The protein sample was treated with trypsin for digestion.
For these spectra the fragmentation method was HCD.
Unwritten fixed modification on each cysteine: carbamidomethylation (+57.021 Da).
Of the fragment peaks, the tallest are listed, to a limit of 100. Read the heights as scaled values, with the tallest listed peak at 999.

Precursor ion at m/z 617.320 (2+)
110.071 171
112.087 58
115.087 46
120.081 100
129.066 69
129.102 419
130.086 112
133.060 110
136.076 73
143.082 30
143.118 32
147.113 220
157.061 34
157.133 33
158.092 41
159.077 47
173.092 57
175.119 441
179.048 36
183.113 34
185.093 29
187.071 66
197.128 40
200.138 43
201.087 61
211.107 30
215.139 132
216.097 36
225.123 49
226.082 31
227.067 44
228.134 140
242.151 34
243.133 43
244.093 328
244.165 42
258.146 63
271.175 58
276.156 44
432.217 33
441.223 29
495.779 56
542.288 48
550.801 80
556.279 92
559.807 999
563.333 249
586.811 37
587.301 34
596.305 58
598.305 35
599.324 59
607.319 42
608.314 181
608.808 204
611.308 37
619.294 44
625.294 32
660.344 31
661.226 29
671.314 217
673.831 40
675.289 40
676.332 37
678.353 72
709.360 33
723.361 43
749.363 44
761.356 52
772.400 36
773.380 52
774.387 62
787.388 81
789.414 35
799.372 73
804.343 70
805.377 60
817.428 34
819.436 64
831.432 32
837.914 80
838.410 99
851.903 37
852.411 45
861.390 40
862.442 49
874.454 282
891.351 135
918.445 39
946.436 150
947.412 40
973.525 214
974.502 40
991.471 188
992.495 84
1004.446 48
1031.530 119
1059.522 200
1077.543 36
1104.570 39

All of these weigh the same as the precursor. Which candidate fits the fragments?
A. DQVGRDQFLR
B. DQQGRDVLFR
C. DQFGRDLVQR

Answer: A
Matched ions (b and y): 11 for A, 6 for B and 5 for C.

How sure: 0.99
Ions assigned: 112.087: R-17 immonium, 120.081: F immonium, 158.092: y1-17, 175.119: y1, 200.138: internal-QV-28, 216.097: a2, 226.082: b2-18, 227.067: b2-17, 228.134: internal-QV, 244.093: b2, 271.175: y2-17, 495.779: y8(2+), 550.801: y9-18(2+), 556.279: b5, 559.807: y9(2+), 563.333: y4, 608.314: p-18(2+), 608.808: p-17(2+), 660.344: y5-18, 671.314: b6, 678.353: y5, 799.372: b7, 817.428: y6-17, 874.454: y7-17, 918.445: a8, 946.436: b8, 973.525: y8-17, 1031.530: a9, 1059.522: b9